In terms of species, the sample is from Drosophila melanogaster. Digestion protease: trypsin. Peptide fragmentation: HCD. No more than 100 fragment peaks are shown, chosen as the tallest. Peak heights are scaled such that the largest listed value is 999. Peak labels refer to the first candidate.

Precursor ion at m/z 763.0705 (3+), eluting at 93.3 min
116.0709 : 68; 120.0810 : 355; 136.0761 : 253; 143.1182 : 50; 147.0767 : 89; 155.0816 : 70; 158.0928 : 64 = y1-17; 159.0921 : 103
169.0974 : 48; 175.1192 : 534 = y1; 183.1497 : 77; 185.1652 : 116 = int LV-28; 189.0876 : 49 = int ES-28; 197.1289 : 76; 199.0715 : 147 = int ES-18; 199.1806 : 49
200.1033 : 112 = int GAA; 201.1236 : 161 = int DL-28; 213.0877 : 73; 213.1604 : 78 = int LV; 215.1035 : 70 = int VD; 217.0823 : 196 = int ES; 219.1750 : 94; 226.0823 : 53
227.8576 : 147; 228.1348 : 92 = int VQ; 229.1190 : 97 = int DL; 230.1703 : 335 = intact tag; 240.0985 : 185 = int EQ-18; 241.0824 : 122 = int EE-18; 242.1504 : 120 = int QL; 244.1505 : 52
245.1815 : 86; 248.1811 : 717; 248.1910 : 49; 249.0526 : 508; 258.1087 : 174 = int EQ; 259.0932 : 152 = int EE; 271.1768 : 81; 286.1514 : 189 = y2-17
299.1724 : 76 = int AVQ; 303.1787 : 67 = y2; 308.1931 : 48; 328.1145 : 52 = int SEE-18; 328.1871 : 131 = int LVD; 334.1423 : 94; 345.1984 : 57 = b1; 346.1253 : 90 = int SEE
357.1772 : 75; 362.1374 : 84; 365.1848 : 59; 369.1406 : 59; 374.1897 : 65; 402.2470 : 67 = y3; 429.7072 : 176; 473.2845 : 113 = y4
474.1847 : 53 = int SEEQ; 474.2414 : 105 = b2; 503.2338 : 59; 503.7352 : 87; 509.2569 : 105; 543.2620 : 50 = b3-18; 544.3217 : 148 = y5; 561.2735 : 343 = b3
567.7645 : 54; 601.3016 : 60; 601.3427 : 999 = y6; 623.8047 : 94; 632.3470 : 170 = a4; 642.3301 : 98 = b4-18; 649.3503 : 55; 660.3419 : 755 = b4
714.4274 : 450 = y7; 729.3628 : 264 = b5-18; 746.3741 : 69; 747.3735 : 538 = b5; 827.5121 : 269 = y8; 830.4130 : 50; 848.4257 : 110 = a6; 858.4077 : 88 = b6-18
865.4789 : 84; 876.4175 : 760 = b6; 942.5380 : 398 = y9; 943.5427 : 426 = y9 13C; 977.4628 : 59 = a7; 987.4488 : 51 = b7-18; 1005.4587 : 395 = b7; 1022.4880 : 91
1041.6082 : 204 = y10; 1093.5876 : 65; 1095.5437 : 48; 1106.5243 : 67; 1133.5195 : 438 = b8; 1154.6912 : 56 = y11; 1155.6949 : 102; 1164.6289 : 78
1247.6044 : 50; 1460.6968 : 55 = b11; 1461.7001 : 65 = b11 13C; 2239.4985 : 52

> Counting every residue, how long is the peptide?
Its length is 19 residues.

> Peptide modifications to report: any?
Yes, this peptide carries a TMT 6/10/11-plex tag on the N-terminus.

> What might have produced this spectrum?
(tmt)-DESVSEEQLVDLIGAAVQR, probability 0.99

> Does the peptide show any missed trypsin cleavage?
No missed cleavages.

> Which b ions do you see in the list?
b1, b2, b3, b4, b5, b6, b7, b8 and b11.